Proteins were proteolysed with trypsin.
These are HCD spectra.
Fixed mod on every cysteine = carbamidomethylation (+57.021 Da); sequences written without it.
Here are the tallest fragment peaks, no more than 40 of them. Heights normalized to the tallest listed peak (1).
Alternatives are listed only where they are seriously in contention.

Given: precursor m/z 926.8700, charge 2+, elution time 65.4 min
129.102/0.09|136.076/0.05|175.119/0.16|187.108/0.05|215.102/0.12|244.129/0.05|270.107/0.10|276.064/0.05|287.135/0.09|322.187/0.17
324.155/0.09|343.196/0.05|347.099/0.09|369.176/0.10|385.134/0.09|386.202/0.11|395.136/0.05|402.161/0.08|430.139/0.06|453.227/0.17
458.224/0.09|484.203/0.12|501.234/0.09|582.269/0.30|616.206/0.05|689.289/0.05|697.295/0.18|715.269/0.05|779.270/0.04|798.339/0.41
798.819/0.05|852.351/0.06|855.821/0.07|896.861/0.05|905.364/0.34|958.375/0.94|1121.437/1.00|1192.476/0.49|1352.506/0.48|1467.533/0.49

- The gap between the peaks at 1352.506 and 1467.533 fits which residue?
  The residue matching the gap of 115.027 is aspartate (D), residue mass 115.027.

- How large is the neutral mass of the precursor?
  Take the m/z, subtract 1.00728, multiply what remains by 2, and you get 1851.725 Da.

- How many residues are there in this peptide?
  14 residues.

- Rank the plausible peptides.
  1. [Carbamyl]-VDKDCAYCTDEMFR [confident, 99%]

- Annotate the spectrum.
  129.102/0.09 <n/a>|136.076/0.05 <immonium Y>|175.119/0.16 <y1>|187.108/0.05 <n/a>|215.102/0.12 <n/a>|244.129/0.05 <internal DK>|270.107/0.10 <n/a>|276.064/0.05 <internal DC>|287.135/0.09 <n/a>|322.187/0.17 <y2>
324.155/0.09 <n/a>|343.196/0.05 <n/a>|347.099/0.09 <internal DCA>|369.176/0.10 <b3-NH3>|385.134/0.09 <n/a>|386.202/0.11 <b3>|395.136/0.05 <internal CAY>|402.161/0.08 <n/a>|430.139/0.06 <n/a>|453.227/0.17 <y3>
458.224/0.09 <n/a>|484.203/0.12 <b4-NH3>|501.234/0.09 <b4>|582.269/0.30 <y4>|616.206/0.05 <n/a>|689.289/0.05 <n/a>|697.295/0.18 <y5>|715.269/0.05 <b6-NH3>|779.270/0.04 <n/a>|798.339/0.41 <y6>
798.819/0.05 <n/a>|852.351/0.06 <n/a>|855.821/0.07 <n/a>|896.861/0.05 <n/a>|905.364/0.34 <n/a>|958.375/0.94 <y7>|1121.437/1.00 <y8>|1192.476/0.49 <y9>|1352.506/0.48 <y10>|1467.533/0.49 <y11>